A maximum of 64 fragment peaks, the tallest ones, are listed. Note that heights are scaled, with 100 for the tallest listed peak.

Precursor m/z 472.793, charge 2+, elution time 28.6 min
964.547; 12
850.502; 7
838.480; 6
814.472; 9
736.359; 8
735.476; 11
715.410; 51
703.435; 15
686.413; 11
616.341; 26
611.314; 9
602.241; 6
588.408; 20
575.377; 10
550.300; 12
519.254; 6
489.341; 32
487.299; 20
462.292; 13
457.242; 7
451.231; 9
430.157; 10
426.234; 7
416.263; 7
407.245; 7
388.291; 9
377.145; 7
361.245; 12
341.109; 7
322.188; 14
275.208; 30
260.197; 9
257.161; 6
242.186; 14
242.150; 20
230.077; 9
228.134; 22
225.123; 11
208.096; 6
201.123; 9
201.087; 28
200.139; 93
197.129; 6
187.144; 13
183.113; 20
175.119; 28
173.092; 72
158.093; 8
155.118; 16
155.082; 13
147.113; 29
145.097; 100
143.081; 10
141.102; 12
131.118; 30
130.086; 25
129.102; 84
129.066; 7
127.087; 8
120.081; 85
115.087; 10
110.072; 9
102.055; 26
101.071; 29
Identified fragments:
ion	m/z
y1 +K	147.11
y2 +I	260.20
y3 +T	361.25
y4 +T	462.29
y5 +L	575.38
y6 +Q	703.44
b2 +LQ	242.15
y1-H2O	129.10
y1-NH3	130.09
y2-H2O	242.19
y6-NH3	686.41
y7-NH3	814.47
y7-H2O^2	407.25
b2-NH3	225.12
immonium Q	101.07
Peptide call: LQQLTTIK - probable
Calculated mass: 943.5702 Da
Matched intensity: 23%
Bond coverage: 6 of 7
Source protein: Protein clueless (clu, A1ZAB5)
Location: 717-724
Organism: Drosophila melanogaster
Observed mass: 943.571 Da
Order not shown by the fragments: L1-Q2

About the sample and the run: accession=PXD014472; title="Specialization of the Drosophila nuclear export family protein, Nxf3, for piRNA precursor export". Taxonomy: Drosophila melanogaster. Ovaries from about 100 w1118 flies lysed in RIPA buffer, Nxf3 immunoprecipitated with an antibody on protein A/G magnetic beads, trypsin-digested on beads, analysed on a Q Exactive HF and searched with SequestHT in Proteome Discoverer 2.2. Sample details: strain: w1118; material: ovary; genotype: wild type (control); time: 3-5 days old; treatment: Nxf3 immunoprecipitation; extract: anti-Nxf3 immunoprecipitate, on-bead trypsin digest. The sample was digested using trypsin. Instrument: Q Exactive HF; fragmentation: HCD.